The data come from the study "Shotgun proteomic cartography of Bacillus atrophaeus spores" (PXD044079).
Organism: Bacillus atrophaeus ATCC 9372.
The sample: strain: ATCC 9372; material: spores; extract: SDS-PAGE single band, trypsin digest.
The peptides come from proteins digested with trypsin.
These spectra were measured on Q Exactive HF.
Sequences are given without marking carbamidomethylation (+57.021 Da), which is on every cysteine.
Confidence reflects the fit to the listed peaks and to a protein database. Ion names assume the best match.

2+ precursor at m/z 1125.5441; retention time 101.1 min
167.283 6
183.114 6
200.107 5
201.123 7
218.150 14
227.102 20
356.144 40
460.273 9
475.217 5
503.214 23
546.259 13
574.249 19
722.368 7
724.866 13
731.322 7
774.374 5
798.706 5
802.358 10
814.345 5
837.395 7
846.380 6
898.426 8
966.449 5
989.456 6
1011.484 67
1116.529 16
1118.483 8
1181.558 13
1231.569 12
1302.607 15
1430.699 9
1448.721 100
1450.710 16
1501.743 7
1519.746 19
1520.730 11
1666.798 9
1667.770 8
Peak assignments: y2 = 218.150, y4 = 460.273, y6 = 722.368, y7 = 837.395, y8 = 966.449, y10 = 1181.558, y13 = 1448.721, y13++ = 724.866, y14 = 1519.746, y16++ = 898.426, y18++ = 1011.484, b6 = 731.322, b7 = 802.358, y13-H2O = 1430.699, y14-H2O = 1501.743, a2 = 201.123, precursor-H2O++ = 1116.529, internal PE = 227.102, internal PEE = 356.144, internal PEEF = 503.214, internal PEEFA = 574.249
Top candidate: EVPEEFAPGISKEDFDEIAK [99%]
Monoisotopic mass: 2249.0740 Da
Mass error: -0.1 ppm
Share of listed intensity explained: 75%
Backbone bonds with an ion: 10 of 19
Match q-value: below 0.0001
Source protein: Manganese (Mn) catalase (BATR1942_04810, A0ABM5LVJ7)
Residues: 271-290
Organism: Bacillus atrophaeus